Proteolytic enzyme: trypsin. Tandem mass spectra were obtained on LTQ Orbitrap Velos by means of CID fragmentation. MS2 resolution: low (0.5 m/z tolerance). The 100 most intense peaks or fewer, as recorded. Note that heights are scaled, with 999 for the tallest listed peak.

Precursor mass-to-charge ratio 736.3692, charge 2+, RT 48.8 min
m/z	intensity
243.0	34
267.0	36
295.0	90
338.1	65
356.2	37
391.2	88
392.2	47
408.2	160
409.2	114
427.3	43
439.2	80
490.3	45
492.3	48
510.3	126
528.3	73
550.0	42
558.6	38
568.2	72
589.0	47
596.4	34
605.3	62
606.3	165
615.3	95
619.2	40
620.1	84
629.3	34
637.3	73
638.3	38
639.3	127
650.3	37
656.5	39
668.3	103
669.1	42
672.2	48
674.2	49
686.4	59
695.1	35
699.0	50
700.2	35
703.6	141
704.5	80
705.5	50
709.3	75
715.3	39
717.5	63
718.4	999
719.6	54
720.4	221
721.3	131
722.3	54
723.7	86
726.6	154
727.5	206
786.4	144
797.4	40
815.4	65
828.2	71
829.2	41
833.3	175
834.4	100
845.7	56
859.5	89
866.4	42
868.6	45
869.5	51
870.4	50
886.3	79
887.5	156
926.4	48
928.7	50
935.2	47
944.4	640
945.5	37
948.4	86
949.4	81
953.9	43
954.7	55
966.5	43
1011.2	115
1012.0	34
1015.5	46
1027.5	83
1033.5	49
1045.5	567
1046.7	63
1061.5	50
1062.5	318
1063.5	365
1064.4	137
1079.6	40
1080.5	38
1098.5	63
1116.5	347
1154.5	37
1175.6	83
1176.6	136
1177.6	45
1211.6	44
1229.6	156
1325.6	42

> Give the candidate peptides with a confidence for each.
EILATGTFAEYEK [99%]

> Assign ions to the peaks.
y3 = 439.2, y4 = 568.2, y5 = 639.3, y6 = 786.4, y7 = 887.5, y8 = 944.4, y9 = 1045.5, y10 = 1116.5, y11 = 1229.6, y11^2 = 615.3, b3 = 356.2, b4 = 427.3, b5 = 528.3, b7 = 686.4, b10 = 1033.5, y7-H2O = 869.5, y8-H2O = 926.4, y9-H2O = 1027.5, y10-H2O = 1098.5, y11-H2O = 1211.6, y11-H2O^2 = 606.3, b3-H2O = 338.1, b5-H2O = 510.3, b7-H2O = 668.3, b8-H2O = 815.4, b10-H2O = 1015.5, p-H2O^2 = 727.5, b7-H2O 13C = 669.1, y8 13C = 945.5

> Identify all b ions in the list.
b3, b4, b5, b7 and b10.

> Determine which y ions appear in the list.
y3, y4, y5, y6, y7, y8, y9, y10 and y11.

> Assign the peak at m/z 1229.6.
The ion at m/z 1229.6 is y11, corresponding to the last 11 residues (LATGTFAEYEK), charge 1+.